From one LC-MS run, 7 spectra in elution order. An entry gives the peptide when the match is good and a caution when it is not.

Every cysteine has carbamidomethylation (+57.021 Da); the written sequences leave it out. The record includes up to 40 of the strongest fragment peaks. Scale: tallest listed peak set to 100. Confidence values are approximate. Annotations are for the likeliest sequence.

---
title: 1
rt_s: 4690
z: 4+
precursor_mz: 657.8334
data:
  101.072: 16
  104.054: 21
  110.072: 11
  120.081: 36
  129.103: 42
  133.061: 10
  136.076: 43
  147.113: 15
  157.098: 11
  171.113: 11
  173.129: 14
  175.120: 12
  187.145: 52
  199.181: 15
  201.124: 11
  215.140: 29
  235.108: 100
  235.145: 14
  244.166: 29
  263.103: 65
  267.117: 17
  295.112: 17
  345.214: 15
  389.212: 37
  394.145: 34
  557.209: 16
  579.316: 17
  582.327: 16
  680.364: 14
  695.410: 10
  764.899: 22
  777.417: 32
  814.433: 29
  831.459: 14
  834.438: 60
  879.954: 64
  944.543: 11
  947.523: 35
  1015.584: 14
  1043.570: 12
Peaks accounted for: y1 147.113; y2 244.166; y3 345.214; y5 579.316; y6 680.364; y7 777.417; y7^2+ 389.212; y8 834.438; y9 947.523; b2 263.103; b3 394.145; b4 557.209; y1-18 129.103; a2 235.108; internal LG 171.113; internal MY-28 267.117; internal MY 295.112; internal PKDQL 582.327; internal PKDQLL 695.410; imm. Q 101.072; imm. M 104.054; imm. F 120.081; imm. Y 136.076
Best hit: DFMYVSQDPKDQLLLGPTYATPK as its M+1 isotope (90%)
Source protein: Trifunctional enzyme subunit beta, mitochondrial (HADHB, P55084)
Species: Homo sapiens

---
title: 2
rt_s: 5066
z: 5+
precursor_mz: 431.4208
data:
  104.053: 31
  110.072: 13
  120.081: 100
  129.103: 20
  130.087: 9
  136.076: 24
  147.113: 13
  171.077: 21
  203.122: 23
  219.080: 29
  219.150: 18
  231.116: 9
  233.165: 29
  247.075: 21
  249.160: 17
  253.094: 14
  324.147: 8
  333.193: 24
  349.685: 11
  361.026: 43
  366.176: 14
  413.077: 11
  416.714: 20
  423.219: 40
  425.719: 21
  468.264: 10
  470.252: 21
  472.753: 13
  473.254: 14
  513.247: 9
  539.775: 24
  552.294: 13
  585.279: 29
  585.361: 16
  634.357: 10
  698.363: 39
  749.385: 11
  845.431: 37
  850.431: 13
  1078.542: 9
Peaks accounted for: y1 147.113; y2 333.193; y3 470.252; y4 585.279; y5 698.363; y5^2+ 349.685; y6 845.431; y6^2+ 423.219; y7^2+ 472.753; b2^2+ 129.103; b5 634.357; b6 749.385; b7 850.431; b7^2+ 425.719; b9 1078.542; b9^2+ 539.775; y1-17 130.087; b7-18^2+ 416.714; b8-18^2+ 473.254; internal MV-28 203.122; internal DM-28 219.080; internal MV 231.116; internal DM 247.075; internal DH 253.094; internal HW 324.147; internal LDH 366.176; internal FLDH 513.247; imm. M 104.053; imm. H 110.072; imm. F 120.081; imm. Y 136.076
Best hit: KKYDVDTLDMVFLDHWK (99%)
Source protein: Catechol O-methyltransferase (COMT, P21964)
Species: Homo sapiens

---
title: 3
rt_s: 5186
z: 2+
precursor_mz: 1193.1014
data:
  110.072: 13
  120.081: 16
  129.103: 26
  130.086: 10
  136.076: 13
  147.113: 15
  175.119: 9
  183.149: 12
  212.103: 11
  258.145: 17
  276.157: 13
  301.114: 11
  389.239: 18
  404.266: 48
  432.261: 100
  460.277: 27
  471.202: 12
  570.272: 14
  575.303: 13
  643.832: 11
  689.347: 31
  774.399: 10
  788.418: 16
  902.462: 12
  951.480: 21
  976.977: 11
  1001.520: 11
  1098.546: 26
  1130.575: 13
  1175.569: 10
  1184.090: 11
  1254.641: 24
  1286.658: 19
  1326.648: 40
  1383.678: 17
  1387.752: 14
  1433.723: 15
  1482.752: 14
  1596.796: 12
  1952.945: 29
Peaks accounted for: y1 147.113; y2 276.157; y3 389.239; y4 460.277; y5 575.303; y6 689.347; y7 788.418; y8 951.480; y9 1098.546; y11 1254.641; y12 1383.678; y13 1482.752; y17 1952.945; y17^2+ 976.977; b4 432.261; b7 774.399; b8 902.462; b9 1001.520; b10 1130.575; b12 1286.658; b12^2+ 643.832; b13 1433.723; b14 1596.796; y1-18 129.103; y1-17 130.086; y2-18 258.145; a4 404.266; p-17^2+ 1184.090; internal PN 212.103; internal NDA 301.114; internal PNMQ 471.202; internal PNMQV 570.272; imm. F 120.081; imm. Y 136.076
Best hit: KGFVPNMQVEGVFYVNDALEK as its M+1 isotope (90%)
Source protein: RNA-splicing ligase RtcB homolog (RTCB, Q9Y3I0)
Species: Homo sapiens

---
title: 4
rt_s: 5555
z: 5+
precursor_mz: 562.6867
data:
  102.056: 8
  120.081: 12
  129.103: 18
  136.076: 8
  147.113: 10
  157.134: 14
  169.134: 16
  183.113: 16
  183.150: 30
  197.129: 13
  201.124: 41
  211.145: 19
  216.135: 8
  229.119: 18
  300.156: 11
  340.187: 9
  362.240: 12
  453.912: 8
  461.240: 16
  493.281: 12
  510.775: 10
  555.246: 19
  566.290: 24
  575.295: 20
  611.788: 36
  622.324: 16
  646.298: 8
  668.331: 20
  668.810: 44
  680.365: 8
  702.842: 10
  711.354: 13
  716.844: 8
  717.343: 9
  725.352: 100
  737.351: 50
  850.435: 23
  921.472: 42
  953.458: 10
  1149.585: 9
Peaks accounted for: y1 147.113; y3 362.240; y4 493.281; y5 622.324; y6 737.351; y7 850.435; y8 921.472; y8^2+ 461.240; y9^2+ 510.775; y10 1149.585; y10^2+ 575.295; y12^2+ 680.365; y12^3+ 453.912; b2 211.145; b10^2+ 611.788; b11^2+ 668.331; b12^2+ 725.352; y1-18 129.103; y10-18^2+ 566.290; b12-17^2+ 716.844; a2 183.150; internal PV-28 169.134; internal PV 197.129; internal DL-28 201.124; internal SK 216.135; internal DL 229.119; internal EVA 300.156; internal PIE 340.187; imm. E 102.056; imm. Y 136.076; b12-17^2+ iso1 717.343
Best hit: IPVMYQHHTDLNPIEVAIDEMSKK as its M+1 isotope (90%)
Source protein: Dedicator of cytokinesis protein 9 (DOCK9, Q9BZ29)
Species: Homo sapiens

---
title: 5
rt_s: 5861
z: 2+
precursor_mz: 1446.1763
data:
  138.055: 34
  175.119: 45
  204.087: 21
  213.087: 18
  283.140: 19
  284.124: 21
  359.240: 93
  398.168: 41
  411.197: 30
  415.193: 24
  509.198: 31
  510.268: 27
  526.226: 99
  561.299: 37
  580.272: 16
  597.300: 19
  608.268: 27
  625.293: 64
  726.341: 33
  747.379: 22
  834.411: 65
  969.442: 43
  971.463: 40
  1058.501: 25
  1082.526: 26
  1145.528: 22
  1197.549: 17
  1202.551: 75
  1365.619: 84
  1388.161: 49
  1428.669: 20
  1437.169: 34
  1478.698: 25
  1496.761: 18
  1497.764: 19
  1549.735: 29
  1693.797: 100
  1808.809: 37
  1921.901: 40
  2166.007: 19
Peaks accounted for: y1 175.119; y3 359.240; y5 561.299; y6 747.379; y7 834.411; y8 971.463; y9 1058.501; y10 1145.528; y11 1202.551; y12 1365.619; y13 1478.698; y14 1549.735; y16 1693.797; y17 1808.809; y18 1921.901; y26^2+ 1388.161; b2 213.087; b3 284.124; b4 398.168; b5 526.226; b6 625.293; b7 726.341; b9 969.442; b10 1082.526; b11 1197.549; b5-17 509.198; b6-17 608.268; a6 597.300; p-17^2+ 1437.169; internal PAN 283.140; internal PANQ 411.197; internal PANQV 510.268
Best hit: DPANQVTGWLDGSAIYGSSHSWSDALR as its M+1 isotope (90%)
Source protein: Dual oxidase 1 (DUOX1, Q9NRD9)
Species: Homo sapiens

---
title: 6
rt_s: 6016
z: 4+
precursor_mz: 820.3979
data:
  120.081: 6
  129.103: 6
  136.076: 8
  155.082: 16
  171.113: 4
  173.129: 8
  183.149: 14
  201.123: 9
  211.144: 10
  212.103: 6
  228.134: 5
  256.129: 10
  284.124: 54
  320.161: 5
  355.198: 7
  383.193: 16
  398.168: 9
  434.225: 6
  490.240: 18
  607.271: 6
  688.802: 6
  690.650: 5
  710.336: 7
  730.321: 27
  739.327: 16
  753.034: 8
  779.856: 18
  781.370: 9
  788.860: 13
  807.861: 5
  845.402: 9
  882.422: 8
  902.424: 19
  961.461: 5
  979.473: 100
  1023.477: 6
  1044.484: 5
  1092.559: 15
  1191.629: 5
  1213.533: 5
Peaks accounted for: y4 434.225; y6 710.336; y7 781.370; y8 882.422; y9 979.473; y9^2+ 490.240; y10 1092.559; y11 1191.629; b11 1213.533; b11^2+ 607.271; b12^2+ 688.802; b13^2+ 739.327; b14^2+ 788.860; b15^2+ 845.402; b16^2+ 902.424; y1-18 129.103; y9-18 961.461; b13-18^2+ 730.321; b14-18^2+ 779.856; internal PG 155.082; internal TV-28 173.129; internal LP-28 183.149; internal TV 201.123; internal LP 211.144; internal NP 212.103; internal LN 228.134; internal PGE 284.124; internal TAF 320.161; internal PGEV 383.193; internal NPGE 398.168; imm. F 120.081; imm. Y 136.076
Best hit: PSSSVMNMHEIYTVLNPGEVLPTAFEASEK as its M+1 isotope (80%); else PSSSVMNMHEIYTVLN(+0.98)PGEVLPTAFEASEK (10%)
Deamidation and a 13C precursor both add about 1 Da.
Source protein: Tubulointerstitial nephritis antigen-like (TINAGL1, Q9GZM7)
Species: Homo sapiens

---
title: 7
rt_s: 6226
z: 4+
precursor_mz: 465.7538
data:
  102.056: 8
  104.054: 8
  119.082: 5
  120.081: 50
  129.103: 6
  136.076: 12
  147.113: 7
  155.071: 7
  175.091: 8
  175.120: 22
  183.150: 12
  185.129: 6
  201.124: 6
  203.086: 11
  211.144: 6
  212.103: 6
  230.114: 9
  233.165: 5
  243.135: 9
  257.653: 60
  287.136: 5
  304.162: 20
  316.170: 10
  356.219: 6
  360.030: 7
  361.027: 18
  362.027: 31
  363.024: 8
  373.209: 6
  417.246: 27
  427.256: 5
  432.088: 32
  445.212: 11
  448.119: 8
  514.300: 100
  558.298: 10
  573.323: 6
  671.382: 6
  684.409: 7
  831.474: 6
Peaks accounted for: y1 175.120; y2 304.162; y3 417.246; y4 514.300; y4^2+ 257.653; y6 684.409; y7 831.474; b2 203.086; b3 316.170; b4 445.212; b5 558.298; b6 671.382; y2-17 287.136; a2 175.091; internal IP-28 183.150; internal AL 185.129; internal IP 211.144; internal TQ-18 212.103; internal TQ 230.114; internal LE 243.135; internal LEL 356.219; internal ALEL 427.256; imm. E 102.056; imm. M 104.054; imm. F 120.081
Best hit: MALELLTQEFGIPIER (99%)
Source protein: Alanine--tRNA ligase, cytoplasmic (AARS1, P49588)
Species: Homo sapiens

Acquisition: Sample organism: Homo sapiens. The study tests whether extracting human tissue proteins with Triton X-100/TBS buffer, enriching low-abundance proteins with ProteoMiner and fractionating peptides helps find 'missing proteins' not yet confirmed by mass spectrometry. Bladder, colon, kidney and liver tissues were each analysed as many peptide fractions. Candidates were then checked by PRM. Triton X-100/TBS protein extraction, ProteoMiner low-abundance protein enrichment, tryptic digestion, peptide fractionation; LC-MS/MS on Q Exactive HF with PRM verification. Sample details: material: bladder tissue; method: LC-MS/MS, Q Exactive HF. Peptides were generated by digestion with trypsin. The fragments were produced by HCD.